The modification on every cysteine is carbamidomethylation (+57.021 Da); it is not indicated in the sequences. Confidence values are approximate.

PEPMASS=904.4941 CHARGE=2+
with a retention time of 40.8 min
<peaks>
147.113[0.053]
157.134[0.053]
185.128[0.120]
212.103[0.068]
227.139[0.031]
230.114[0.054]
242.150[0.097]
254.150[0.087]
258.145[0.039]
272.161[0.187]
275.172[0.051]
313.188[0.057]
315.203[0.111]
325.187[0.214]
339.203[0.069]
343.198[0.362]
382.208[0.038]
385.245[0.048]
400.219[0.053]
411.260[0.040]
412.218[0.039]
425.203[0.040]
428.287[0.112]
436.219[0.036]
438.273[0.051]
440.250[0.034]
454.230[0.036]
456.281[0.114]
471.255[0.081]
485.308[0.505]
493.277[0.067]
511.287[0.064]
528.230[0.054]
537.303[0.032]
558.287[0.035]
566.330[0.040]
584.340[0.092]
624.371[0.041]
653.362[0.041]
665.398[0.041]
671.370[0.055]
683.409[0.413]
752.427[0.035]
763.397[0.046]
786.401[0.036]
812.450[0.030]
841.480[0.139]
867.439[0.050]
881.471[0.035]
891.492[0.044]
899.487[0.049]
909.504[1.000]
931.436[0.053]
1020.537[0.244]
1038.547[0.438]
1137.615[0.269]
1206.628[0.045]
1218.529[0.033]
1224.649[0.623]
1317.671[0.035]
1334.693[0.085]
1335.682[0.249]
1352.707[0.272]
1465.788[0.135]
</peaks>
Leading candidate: IASALQSVEPEPTPLQK, probability 0.99
PTMs: none
Elemental formula: C80H134N20O27
Explained intensity: 87%
Neutral mass: 1806.974 Da
Order not shown by the fragments: I1-A2, P12-T13, P14-L15
Peak annotations:
147.113,y1
275.172,y2
485.308,y4
683.409,y6
812.450,y7
909.504,y8
1038.547,y9
1137.615,y10
1224.649,y11
1352.707,y12
1465.788,y13
185.128,b2
272.161,b3
343.198,b4
456.281,b5
584.340,b6
671.370,b7
899.487,b9
258.145,y2-NH3
665.398,y6-H2O
891.492,y8-H2O
1020.537,y9-H2O
1206.628,y11-H2O
1334.693,y12-H2O
1335.682,y12-NH3
254.150,b3-H2O
325.187,b4-H2O
438.273,b5-H2O
566.330,b6-H2O
653.362,b7-H2O
752.427,b8-H2O
881.471,b9-H2O
157.134,a2
315.203,a4
428.287,a5
212.103,int. ASA-H2O
230.114,int. ASA
242.150,int. LQ
313.188,int. ALQ
339.203,int. PLQ
400.219,int. SALQ
425.203,int. PEPT
440.250,int. TPLQ
537.303,int. PTPLQ

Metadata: Sample source (organism): Synechocystis sp. PCC 6803 substr. GT-I. Sample details: strain: PCC 6803 substrain GT-I; material: cells; medium: BG-11; setting: turbidostat photobioreactor, artificial day-night light regime, 7% CO2. Enzyme used for proteolysis: trypsin. Peptides were fragmented with HCD and the spectra were recorded on Q Exactive HF.